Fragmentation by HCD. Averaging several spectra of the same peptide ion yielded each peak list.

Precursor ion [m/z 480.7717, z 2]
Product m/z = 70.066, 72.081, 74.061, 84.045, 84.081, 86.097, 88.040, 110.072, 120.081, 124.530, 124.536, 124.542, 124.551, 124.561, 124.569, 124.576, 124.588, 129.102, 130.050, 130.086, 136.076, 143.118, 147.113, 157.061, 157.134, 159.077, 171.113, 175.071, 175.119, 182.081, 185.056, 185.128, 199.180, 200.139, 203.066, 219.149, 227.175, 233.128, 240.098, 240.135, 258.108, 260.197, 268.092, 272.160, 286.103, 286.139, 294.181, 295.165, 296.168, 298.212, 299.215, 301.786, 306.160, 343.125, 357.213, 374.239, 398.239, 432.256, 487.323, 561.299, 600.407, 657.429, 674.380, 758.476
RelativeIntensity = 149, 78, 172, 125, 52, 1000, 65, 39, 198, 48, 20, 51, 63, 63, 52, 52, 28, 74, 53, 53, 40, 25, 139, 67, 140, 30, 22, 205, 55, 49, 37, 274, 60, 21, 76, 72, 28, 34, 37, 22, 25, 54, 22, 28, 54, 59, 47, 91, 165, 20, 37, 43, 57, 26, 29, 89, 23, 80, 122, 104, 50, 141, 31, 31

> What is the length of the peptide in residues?
9 residues in total.

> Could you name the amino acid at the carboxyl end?
Lysine (K)

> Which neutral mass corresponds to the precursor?
Using (m/z − 1.00728) × 2, the mass is 959.529 Da.

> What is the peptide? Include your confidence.
DSTGLLNLK
ID confidence: very high, 99%
Runners-up: nothing close

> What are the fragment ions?
imm T 74.06 | imm K-NH3 84.08 | imm L/I 86.10 | a1 88.04 | y1-H2O 129.10 | y1-NH3 130.09 | internal-GL-CO 143.12 | y1 147.11 | internal-TG 159.08 | internal-GL 171.11 | a2 175.07 | b2-H2O 185.06 | internal-LL-CO 199.18 | b2 203.07 | internal-LL 227.18 | y2 260.20 | internal-TGL 272.16 | b3-H2O 286.10 | b4-H2O 343.13 | y3-NH3 357.21 | y3 374.24 | internal-GLLN 398.24 | y4 487.32 | y5 600.41 | y6 657.43 | y7 758.48

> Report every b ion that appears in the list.
b2.

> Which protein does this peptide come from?
Probable pyridine nucleotide-disulfide oxidoreductase RclA (rclA, P77212), residues 147 to 155.